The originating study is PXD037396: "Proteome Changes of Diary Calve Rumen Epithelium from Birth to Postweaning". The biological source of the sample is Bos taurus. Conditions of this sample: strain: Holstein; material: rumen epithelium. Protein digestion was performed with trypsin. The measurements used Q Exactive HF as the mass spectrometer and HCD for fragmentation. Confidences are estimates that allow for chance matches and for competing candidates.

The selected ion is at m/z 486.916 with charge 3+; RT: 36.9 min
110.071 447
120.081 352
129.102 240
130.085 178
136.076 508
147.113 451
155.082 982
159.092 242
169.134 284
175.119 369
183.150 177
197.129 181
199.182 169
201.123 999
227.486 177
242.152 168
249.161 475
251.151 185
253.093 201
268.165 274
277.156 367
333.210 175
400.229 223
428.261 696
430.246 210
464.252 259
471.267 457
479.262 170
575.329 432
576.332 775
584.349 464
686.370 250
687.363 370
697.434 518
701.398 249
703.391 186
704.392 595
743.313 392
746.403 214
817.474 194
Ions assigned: y1 (147.113), y3 (333.210), y4 (464.252), b4 (479.262), y1-H2O (129.102), y1-NH3 (130.085), a2 (199.182), immonium H (110.071), immonium Y (136.076)
Possible sequences:
  LLHDYQ[Ammonia-loss]ELMSVK 35%
Precursor neutral mass: 1457.726 Da